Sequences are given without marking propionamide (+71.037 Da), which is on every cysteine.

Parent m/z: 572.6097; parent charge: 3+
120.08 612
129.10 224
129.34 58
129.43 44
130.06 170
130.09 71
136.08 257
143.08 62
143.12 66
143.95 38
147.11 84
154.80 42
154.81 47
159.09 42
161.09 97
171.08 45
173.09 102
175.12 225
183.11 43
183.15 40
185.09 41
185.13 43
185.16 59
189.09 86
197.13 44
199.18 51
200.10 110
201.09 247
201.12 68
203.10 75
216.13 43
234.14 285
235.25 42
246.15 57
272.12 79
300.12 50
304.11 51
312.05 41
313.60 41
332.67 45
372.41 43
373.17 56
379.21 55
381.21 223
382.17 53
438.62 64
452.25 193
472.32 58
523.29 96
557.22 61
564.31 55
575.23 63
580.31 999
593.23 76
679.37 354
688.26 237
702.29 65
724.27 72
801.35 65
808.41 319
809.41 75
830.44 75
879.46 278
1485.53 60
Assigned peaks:
147.11: y1 +K
234.14: y2 +S
381.21: y3 +F
452.25: y4 +A
523.29: y5 +A
580.31: y6 +G
679.37: y7 +V
808.41: y8 +E
879.46: y9 +A
189.09: b2 +ST
593.23: b6
724.27: b7 +M
129.10: y1-18
130.09: y1-17
216.13: y2-18
171.08: b2-18
272.12: b3-18
373.17: b4-18
575.23: b6-18
161.09: a2
143.08: int. AA
173.09: int. AE-28
185.09: int. TT-18
185.13: int. IA
200.10: int. GAA
201.09: int. AE
203.10: int. TT
304.11: int. TSD
120.08: imm. F
Match: STTTSDMIAEVGAAFSK, probability 99%
PTMs: none
Molecular formula: C72H118N18O28S
Calculated mass: 1714.8084 Da
Error: -0.6 ppm
Bond coverage: 12 of 16
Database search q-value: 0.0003
Protein match: ATP-dependent (S)-NAD(P)H-hydrate dehydratase (NAXD, Q8IW45)
Precursor neutral mass: 1714.807 Da
Order not fixed by the main ion series: S1-T2, T3-D6

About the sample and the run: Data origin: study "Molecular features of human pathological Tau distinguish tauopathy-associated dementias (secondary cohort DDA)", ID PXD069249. The sample derives from Homo sapiens. Pathological Tau was isolated from post-mortem brain tissue of people with different tauopathies to find disease-specific molecular features. This subset compares progressive supranuclear palsy, corticobasal degeneration and Pick's disease in one brain region (Brodmann area 39). Sample details: material: brain tissue, Brodmann area 39; extract: sarkosyl-insoluble fraction; clinical group: progressive supranuclear palsy. Enzyme used for proteolysis: trypsin. Mass spectrometer Q Exactive HF, fragmentation HCD.